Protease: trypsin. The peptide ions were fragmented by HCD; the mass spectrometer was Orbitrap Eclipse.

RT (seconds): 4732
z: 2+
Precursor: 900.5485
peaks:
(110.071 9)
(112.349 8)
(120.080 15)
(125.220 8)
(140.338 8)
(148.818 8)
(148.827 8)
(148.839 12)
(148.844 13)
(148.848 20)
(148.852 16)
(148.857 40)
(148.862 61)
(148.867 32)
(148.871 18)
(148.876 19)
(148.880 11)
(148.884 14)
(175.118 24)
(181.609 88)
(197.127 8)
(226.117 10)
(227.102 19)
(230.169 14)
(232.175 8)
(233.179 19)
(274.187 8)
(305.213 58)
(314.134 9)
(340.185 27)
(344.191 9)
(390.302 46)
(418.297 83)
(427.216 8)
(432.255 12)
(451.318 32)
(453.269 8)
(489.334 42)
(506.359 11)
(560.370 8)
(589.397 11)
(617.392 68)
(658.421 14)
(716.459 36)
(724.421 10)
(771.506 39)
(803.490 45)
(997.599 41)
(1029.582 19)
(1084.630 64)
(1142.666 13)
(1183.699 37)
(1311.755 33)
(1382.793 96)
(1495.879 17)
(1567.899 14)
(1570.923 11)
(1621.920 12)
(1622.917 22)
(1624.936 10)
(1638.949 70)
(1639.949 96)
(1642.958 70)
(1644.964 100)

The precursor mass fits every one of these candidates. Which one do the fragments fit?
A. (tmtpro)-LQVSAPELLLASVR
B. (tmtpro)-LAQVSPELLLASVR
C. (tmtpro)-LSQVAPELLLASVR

The peptide is (tmtpro)-LAQVSPELLLASVR (B). How many b and y ions does each candidate match? 11 for A, 17 for B and 11 for C.

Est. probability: 99%
Ions assigned: y1 (175.118) | y2 (274.187) | y4 (432.255) | y6 (658.421) | y7 (771.506) | y9 (997.599) | y10 (1084.630) | y11 (1183.699) | y12 (1311.755) | y13 (1382.793) | b1 (418.297) | b2 (489.334) | b3 (617.392) | b4 (716.459) | b5 (803.490) | b7 (1029.582) | b8 (1142.666) | y3-NH3 (344.191) | a1 (390.302) | a3 (589.397) | int(PE) (227.102) | int(SPE) (314.134) | int(PEL) (340.185) | int(SPEL) (427.216) | int(PELL) (453.269) | tag ion (305.213)